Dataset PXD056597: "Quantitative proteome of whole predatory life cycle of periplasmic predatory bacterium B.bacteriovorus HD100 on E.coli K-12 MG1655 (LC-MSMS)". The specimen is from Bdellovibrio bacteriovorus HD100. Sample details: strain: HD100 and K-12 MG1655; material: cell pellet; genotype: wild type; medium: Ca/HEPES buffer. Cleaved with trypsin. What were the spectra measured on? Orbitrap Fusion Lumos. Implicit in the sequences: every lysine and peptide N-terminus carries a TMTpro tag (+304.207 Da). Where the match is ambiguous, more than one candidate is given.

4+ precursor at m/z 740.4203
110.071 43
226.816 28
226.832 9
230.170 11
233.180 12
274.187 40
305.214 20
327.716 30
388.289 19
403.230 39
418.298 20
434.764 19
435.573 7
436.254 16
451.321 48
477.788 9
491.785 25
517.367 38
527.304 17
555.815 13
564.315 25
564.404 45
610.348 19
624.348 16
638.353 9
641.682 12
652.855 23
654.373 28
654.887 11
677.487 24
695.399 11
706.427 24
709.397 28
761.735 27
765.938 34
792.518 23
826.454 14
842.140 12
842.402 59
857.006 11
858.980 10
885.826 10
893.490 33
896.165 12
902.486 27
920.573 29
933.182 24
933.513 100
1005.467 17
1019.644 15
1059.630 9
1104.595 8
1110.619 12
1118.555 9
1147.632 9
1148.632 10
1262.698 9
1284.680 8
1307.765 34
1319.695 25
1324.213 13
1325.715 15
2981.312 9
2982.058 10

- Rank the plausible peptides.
  MGAYDYLTKPFKIDEVR
How sure: confident

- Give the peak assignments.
  274.187 y2; 403.230 y3; 1307.765 y8; 706.427 y12(3+); 436.254 b1; 564.315 b3; 842.402 b5; 1005.467 b6; 1118.555 b7; 826.454 b9(2+); 305.214 whole tag